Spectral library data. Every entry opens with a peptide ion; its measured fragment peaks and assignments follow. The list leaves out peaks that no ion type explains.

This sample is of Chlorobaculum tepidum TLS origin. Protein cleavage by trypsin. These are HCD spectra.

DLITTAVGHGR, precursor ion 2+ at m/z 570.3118
911.505 ... 27 (y(9)+)
798.421 ... 100 (y(8)+)
781.395 ... 6 (y(8)-NH3+)
697.374 ... 50 (y(7)+)
596.326 ... 35 (y(6)+)
525.289 ... 28 (y(5)+)
474.255 ... 9 (b(10)-H2O++)
456.255 ... 7 (y(9)++)
443.251 ... 5 (b(4)+)
426.220 ... 26 (y(4)+)
425.239 ... 6 (b(4)-H2O+)
399.713 ... 5 (y(8)++)
369.199 ... 6 (y(3)+)
349.190 ... 3 (y(7)++)
342.202 ... 9 (b(3)+)
340.184 ... 4 (y(7)-H2O++)
274.138 ... 3 (internal-TTA)
232.140 ... 5 (y(2)+)
229.118 ... 45 (b(2)+)
215.139 ... 9 (internal-IT)
201.123 ... 53 (a(2)+)
197.128 ... 3 (internal-IT-H2O)
187.144 ... 5 (internal-IT-CO)
Reliability: 99%

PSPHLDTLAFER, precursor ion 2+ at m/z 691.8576
1198.623 ... 21 (y(10)+)
1101.567 ... 28 (y(9)+)
964.509 ... 100 (y(8)+)
851.425 ... 74 (y(7)+)
736.400 ... 34 (y(6)+)
635.353 ... 8 (y(5)+)
599.814 ... 60 (y(10)++)
551.288 ... 58 (y(9)++)
463.230 ... 9 (internal-PHLD)
434.203 ... 6 (y(3)-NH3+)
419.205 ... 12 (b(4)+)
322.151 ... 7 (internal-SPH)
254.150 ... 31 (a(3)+)
251.150 ... 10 (internal-HL)
235.119 ... 41 (internal-PH)
223.155 ... 8 (internal-HL-CO)
215.138 ... 11 (internal-TL)
207.124 ... 17 (internal-PH-CO)
197.128 ... 10 (internal-TL-H2O)
187.144 ... 7 (internal-TL-CO)
185.092 ... 7 (b(2)+)
Reliability: 99%

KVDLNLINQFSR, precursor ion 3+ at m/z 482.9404
764.406 ... 11 (y(6)+)
747.380 ... 3 (y(6)-NH3+)
683.408 ... 32 (b(6)+)
666.383 ... 15 (b(6)-NH3+)
655.413 ... 15 (a(6)+)
651.321 ... 100 (y(5)+)
634.293 ... 22 (y(5)-NH3+)
570.324 ... 17 (b(5)+)
553.297 ... 38 (b(5)-NH3+)
537.278 ... 16 (y(4)+)
520.251 ... 3 (y(4)-NH3+)
456.281 ... 11 (b(4)+)
456.245 ... 7 (internal-DLNL)
409.219 ... 19 (y(3)+)
392.193 ... 6 (y(3)-NH3+)
390.177 ... 4 (internal-NQF)
343.198 ... 7 (b(3)+)
343.161 ... 11 (internal-DLN)
262.150 ... 13 (y(2)+)
245.124 ... 5 (y(2)-NH3+)
243.108 ... 11 (internal-NQ)
229.118 ... 5 (internal-DL)
228.134 ... 8 (internal-LN)
201.123 ... 5 (internal-DL-CO)
Reliability: 99%